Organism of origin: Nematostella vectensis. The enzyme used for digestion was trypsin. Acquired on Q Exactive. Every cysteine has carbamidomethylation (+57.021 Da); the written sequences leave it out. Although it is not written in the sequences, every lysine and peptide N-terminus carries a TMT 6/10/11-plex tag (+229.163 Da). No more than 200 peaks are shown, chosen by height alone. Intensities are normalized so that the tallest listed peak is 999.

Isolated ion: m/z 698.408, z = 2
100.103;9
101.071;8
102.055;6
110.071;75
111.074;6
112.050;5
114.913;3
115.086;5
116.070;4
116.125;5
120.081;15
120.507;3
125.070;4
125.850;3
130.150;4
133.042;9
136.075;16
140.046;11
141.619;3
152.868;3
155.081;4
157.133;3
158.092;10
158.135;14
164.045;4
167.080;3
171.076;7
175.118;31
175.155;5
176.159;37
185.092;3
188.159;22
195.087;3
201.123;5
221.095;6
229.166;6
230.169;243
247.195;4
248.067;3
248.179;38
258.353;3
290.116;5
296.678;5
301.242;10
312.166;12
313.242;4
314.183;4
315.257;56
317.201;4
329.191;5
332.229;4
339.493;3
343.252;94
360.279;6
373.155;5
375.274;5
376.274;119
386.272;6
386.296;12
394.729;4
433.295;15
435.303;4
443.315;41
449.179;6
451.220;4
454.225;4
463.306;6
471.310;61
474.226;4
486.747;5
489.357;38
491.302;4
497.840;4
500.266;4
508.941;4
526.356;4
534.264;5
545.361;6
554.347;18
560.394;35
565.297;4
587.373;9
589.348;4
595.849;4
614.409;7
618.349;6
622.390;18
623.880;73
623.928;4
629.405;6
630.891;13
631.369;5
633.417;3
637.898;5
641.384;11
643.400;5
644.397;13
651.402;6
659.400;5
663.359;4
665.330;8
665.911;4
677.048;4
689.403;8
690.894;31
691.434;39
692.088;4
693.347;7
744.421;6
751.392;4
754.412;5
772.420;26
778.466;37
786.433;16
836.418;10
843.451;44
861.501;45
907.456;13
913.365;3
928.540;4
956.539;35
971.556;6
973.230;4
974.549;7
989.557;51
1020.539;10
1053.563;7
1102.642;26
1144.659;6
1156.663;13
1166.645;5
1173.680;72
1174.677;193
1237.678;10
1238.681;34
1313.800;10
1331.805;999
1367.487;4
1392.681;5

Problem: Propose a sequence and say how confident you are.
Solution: LQM(ox)SMAIK 99%

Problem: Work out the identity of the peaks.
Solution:
101.07	immonium Q
230.17	cleaved tag
315.26	a1
343.25	b1
376.27	y1
443.32	a2
471.31	b2
489.36	y2
554.35	b3-CH4SO
560.39	y3
618.35	b3
641.38	b4-CH4SO
689.40	parent-H2O++
691.43	y4
772.42	b5-CH4SO
778.47	y5
836.42	b5
843.45	b6-CH4SO
861.50	y6-CH4SO
907.46	b6
956.54	b7-CH4SO
989.56	y7-CH4SO
1020.54	b7
1053.56	y7

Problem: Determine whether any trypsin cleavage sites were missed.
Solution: No missed sites.